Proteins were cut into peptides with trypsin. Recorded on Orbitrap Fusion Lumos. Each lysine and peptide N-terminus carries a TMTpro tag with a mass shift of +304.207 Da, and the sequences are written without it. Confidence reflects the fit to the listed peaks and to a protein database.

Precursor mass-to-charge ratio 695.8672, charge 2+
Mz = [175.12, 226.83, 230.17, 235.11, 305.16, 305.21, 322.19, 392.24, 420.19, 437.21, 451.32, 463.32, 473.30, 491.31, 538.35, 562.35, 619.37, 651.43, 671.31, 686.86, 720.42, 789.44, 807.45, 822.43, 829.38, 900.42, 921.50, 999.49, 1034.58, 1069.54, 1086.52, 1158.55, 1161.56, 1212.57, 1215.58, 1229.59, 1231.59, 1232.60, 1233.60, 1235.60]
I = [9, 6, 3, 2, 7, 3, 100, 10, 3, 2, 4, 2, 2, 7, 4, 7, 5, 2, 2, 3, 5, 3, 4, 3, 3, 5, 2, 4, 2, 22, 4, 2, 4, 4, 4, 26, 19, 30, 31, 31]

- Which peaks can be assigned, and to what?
  m/z 175.12: y1
m/z 235.11: SF internal
m/z 305.16: y2-NH3
m/z 305.21: intact tag
m/z 322.19: y2
m/z 392.24: b1
m/z 420.19: y3-NH3
m/z 437.21: y3
m/z 463.32: a2
m/z 473.30: b2-H2O
m/z 491.31: b2
m/z 562.35: b3
m/z 619.37: b4
m/z 671.31: y5
m/z 686.86: p-H2O²⁺
m/z 720.42: b5
m/z 789.44: b6-H2O
m/z 807.45: b6
m/z 829.38: y7
m/z 900.42: y8
m/z 999.49: y9
m/z 1069.54: b8

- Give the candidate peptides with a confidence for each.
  {"SVAGTSFDFR": 0.99}

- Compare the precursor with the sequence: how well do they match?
  With a calculated m/z of 695.8679, the error comes to -1.1 ppm.

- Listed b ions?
  b1, b2, b3, b4, b5, b6 and b8.

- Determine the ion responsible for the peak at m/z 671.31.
  The ion y5 gives the peak at m/z 671.31; it corresponds to the last 5 residues (SFDFR), charge 1+.